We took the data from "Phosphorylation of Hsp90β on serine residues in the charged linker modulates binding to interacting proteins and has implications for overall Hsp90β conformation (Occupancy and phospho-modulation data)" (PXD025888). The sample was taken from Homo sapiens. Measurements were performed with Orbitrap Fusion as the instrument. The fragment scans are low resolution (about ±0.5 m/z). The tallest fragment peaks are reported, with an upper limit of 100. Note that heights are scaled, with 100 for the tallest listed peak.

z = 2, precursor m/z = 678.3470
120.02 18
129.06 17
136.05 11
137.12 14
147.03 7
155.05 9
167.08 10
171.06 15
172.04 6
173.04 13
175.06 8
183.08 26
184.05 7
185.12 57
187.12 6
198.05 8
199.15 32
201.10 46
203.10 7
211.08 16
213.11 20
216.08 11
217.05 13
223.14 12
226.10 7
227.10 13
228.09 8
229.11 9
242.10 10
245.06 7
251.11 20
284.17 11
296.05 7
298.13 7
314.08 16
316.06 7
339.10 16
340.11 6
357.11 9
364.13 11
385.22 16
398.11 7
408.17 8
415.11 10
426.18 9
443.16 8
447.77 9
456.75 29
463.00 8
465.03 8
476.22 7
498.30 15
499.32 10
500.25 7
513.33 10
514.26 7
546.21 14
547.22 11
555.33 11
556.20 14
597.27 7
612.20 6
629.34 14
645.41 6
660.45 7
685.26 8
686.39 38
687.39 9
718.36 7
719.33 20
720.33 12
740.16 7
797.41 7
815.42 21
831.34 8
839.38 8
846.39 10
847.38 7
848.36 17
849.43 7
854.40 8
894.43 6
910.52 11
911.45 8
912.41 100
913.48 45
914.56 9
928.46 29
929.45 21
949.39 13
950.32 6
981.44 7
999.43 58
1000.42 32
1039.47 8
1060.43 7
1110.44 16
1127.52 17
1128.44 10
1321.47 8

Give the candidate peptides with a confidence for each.
EVQSPEGMISLR(+10) (99%)

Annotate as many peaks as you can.
m/z 185.12: y1
m/z 298.13: y2
m/z 385.22: y3
m/z 498.30: y4
m/z 629.34: y5
m/z 686.39: y6
m/z 815.42: y7
m/z 408.17: y7++
m/z 912.41: y8
m/z 456.75: y8++
m/z 999.43: y9
m/z 1127.52: y10
m/z 229.11: b2
m/z 357.11: b3
m/z 167.08: y1-H2O
m/z 797.41: y7-H2O
m/z 894.43: y8-H2O
m/z 981.44: y9-H2O
m/z 211.08: b2-H2O
m/z 339.10: b3-H2O
m/z 426.18: b4-H2O
m/z 201.10: a2
m/z 513.33: a5
m/z 687.39: y6 iso1
m/z 913.48: y8 iso1
m/z 1000.42: y9 iso1
m/z 1128.44: y10 iso1

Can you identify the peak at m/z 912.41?
mz=912.41; ion=y8; description=the last 8 residues (PEGMISLR), charge 1+

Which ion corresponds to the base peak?
The peak at m/z 912.41 is y8: the last 8 residues (PEGMISLR), charge 1+.